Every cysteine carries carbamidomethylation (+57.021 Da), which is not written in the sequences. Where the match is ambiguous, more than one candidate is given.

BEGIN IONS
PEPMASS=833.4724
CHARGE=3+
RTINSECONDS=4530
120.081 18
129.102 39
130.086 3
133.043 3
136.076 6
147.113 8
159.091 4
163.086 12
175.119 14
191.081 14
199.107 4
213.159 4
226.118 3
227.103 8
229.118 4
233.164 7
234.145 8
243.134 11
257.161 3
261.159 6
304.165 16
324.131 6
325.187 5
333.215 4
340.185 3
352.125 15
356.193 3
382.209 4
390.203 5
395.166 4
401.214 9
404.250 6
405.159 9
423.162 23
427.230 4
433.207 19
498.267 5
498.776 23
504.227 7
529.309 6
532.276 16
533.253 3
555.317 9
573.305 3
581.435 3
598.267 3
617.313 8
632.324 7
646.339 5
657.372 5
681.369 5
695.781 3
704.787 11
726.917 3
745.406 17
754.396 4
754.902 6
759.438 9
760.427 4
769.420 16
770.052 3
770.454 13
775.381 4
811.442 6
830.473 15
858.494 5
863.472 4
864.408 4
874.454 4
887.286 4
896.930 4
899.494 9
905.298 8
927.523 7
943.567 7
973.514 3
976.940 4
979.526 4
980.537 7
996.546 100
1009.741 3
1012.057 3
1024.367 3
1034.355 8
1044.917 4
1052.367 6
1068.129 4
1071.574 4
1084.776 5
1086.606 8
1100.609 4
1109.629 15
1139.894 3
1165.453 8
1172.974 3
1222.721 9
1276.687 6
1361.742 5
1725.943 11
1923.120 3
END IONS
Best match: [Carbamyl]-FLEVIKPFCVILPEIQKPER [0.90]
PTMs: carbamylation on the N-terminus; Monoisotopic mass: 2497.3767 Da; Precursor mass error: +7.5 ppm; Explained intensity: 49%; Cleavages seen: 15 of 19; From protein: Protein transport protein Sec61 subunit alpha isoform 1 (SEC61A1, P61619); Residues: 5-24; Residues the ladder does not order: P7-V10, P18-E19
Fragment annotation: y1 at 175.119; y3 at 401.214; y4 at 529.309; y5 at 657.372; y6 at 770.454; y7 at 899.494; y8 at 996.546; y8^2 at 498.776; y9 at 1109.629; y9^2 at 555.317; y10 at 1222.721; y14 at 1725.943; y14^2 at 863.472; y15^2 at 927.523; b1 at 191.081; b2 at 304.165; b3 at 433.207; b4 at 532.276; y8-17 at 979.526; a1 at 163.086; int. PE-28 at 199.107; int. VI at 213.159; int. PE at 227.103; int. EV at 229.118; int. LE at 243.134; int. QK at 257.161; int. LPE at 340.185; int. PFC at 405.159; int. PFCV at 504.227; int. KPFC at 533.253; int. PFCVI at 617.313; Imm-F at 120.081; Imm-C(cam) at 133.043

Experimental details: The sample derives from Homo sapiens. The sample: clinical group: histologically normal; time: fetal; material: heart; extract: basic reversed-phase peptide fractionation; method: basic reversed-phase fractionation, LTQ Orbitrap Elite; fraction: 15. The digestion used trypsin. Ions fragmented via HCD.